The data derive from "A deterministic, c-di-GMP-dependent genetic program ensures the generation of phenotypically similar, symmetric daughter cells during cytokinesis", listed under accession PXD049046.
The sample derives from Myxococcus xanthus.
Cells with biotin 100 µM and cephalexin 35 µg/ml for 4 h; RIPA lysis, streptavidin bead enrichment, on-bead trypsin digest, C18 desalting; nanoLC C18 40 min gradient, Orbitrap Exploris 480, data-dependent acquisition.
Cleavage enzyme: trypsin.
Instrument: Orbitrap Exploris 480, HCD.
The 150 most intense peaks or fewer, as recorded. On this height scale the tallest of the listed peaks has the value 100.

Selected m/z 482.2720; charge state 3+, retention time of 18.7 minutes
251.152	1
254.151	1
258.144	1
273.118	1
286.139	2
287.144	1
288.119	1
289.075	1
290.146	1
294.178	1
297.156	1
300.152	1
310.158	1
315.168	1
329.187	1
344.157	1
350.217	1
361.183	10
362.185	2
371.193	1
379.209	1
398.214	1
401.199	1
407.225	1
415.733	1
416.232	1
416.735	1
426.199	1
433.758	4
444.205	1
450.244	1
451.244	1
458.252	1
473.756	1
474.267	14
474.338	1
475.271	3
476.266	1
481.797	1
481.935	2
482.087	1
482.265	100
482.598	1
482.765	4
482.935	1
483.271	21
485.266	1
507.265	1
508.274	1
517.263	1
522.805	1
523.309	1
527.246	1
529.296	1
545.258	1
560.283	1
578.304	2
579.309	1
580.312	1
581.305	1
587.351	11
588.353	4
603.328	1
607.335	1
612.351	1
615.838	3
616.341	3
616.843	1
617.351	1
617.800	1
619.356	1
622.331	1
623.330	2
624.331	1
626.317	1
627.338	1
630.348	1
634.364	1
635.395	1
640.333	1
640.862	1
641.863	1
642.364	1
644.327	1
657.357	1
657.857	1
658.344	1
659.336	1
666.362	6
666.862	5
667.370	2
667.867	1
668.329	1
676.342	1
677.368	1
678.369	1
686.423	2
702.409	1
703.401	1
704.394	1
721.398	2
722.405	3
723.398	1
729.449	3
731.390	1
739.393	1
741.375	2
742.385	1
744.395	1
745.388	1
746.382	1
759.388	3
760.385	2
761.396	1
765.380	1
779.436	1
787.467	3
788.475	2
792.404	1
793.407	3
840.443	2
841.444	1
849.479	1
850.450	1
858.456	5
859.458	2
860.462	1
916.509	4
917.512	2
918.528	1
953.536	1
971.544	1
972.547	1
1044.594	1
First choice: LTGEKETVLLADR (99%)
Calculated mass: 1443.7933 Da
Backbone bonds with an ion: 10 of 12
Protein: DNA-directed RNA polymerase subunit beta' (rpoC, Q1D7U2)
Organism: Myxococcus xanthus
Fragment ions:
474.267  y4
587.351  y5
361.183  y3
666.362  y12++
858.456  b8
666.862  y12++ M+1
588.353  y5 M+1
916.509  y8
787.467  y7
759.388  b7
475.271  y4 M+1
616.341  y11++ M+1
615.838  y11++
667.370  y12++ M+2
859.458  b8 M+1
840.443  b8-H2O
741.375  b7-H2O
362.185  y3 M+1
917.512  y8 M+1
788.475  y7 M+1
760.385  b7 M+1
686.423  y6
522.805  y9++
658.344  b6
290.146  y2
971.544  b9
444.205  internal GEKE
294.178  y5++
273.118  y2-NH3
657.357  y12-H2O++
640.333  b6-H2O
371.193  b7-H2O++
841.444  b8-H2O M+1
476.266  precursor-H2O+++
529.296  b5
616.843  y11++ M+2
953.536  b9-H2O
344.157  y3-NH3
315.168  internal GEK
972.547  b9 M+1
742.385  b7-H2O M+1
523.309  y9++ M+1
258.144  internal EK
731.390  a7
667.867  y12++ M+3
761.396  b7 M+2
630.348  a6
401.199  b4
450.244  y8-NH3++
860.462  b8 M+2
254.151  b3-H2O
288.119  internal TGE
627.338  b12-NH3++
657.857  y12-H2O++ M+1
297.156  internal GEK-H2O